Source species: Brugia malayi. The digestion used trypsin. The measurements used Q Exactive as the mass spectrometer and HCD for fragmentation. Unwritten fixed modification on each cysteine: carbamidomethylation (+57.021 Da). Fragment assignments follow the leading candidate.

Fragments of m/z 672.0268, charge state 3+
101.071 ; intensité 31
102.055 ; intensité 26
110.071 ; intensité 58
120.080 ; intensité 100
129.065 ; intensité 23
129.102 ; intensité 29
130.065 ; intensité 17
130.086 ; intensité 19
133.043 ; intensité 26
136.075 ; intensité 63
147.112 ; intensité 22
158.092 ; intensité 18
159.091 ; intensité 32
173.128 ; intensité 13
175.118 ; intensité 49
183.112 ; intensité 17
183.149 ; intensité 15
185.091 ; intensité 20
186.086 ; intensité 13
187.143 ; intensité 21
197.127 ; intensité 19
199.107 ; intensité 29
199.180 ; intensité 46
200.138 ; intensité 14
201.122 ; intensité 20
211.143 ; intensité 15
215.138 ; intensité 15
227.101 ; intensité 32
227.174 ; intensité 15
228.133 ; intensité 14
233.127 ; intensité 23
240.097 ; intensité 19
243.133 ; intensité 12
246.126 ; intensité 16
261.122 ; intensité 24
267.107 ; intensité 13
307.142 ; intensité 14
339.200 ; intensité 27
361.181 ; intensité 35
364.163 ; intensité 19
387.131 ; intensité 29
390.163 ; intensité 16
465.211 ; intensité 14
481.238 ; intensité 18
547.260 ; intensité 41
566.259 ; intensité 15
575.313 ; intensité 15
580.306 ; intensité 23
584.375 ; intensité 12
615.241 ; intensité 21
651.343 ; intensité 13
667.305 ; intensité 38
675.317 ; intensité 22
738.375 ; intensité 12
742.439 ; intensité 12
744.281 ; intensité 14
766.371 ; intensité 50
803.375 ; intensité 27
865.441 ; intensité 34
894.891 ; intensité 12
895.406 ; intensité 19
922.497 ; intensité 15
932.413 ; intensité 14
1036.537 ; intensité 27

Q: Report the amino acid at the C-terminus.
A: K, that is, lysine.

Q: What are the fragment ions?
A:
ion	m/z
y1 +K	147.112
y2 +C	307.142
y3 +G	364.163
y4 +T	465.211
y5 +T	566.259
y6 +T	667.305
y7 +V	766.371
y8 +V	865.441
b2 +TL	215.138
b4 +EH	481.238
b5 +V	580.306
b6 +A	651.343
b7 +S	738.375
b9 +IA	922.497
b10 +N	1036.537
b11²⁺ +I	575.313
y1-H2O	129.102
y1-NH3	130.086
b2-H2O	197.127
a2	187.143
imm E	102.055
imm H	110.071
imm C(cam)	133.043

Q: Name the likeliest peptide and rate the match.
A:
1. TLEHVASIANIVVTTTGCK - 0.99
Apparently also in the isolation window: LLPECLDELEQQWGER, 3+, precursor 672.32. Ions: y1 175.118, b2 227.174, y3 361.181, y4 547.260, y5 675.317, y6 803.375, y7 932.413